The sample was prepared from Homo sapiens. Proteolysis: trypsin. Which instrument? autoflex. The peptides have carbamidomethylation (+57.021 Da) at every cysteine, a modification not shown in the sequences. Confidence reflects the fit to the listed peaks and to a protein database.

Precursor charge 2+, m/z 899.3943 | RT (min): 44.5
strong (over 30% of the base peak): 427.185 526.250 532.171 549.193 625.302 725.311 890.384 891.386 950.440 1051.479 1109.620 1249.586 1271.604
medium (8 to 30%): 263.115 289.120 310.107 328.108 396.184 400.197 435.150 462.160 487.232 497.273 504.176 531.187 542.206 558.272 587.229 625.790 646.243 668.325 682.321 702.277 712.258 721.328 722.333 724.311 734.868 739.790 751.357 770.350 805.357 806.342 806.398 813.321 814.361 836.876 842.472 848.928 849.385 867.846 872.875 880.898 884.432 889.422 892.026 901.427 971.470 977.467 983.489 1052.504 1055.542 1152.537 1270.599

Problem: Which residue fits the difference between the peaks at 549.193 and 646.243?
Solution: Delta = 97.050; match: proline (P) (residue mass 97.053).

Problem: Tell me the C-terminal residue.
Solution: H, histidine.

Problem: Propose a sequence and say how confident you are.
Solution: STMDNPTTTQYASLMH, probability 99%

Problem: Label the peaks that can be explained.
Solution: y3 = 400.197, b4 = 435.150, y4 = 487.232, y9++ = 526.250, b5-H2O = 531.187, b5-NH3 = 532.171, b5 = 549.193, y5 = 558.272, y11++ = 625.302, b6 = 646.243, y12++ = 682.321, y6 = 721.328, y14++ = 805.357, y7 = 849.385, precursor-H2O++ = 890.384, y8 = 950.440, y9 = 1051.479, y10 = 1152.537, y11 = 1249.586

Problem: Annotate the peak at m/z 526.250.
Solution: Ion y9++ is the peak at m/z 526.250: the last 9 residues (TTQYASLMH), charge 2+.

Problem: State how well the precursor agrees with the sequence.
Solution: The calculated m/z is 899.3927, so the error is +1.7 ppm.

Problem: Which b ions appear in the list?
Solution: b4, b5 and b6.

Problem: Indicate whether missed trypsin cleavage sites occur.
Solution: No missed cleavages.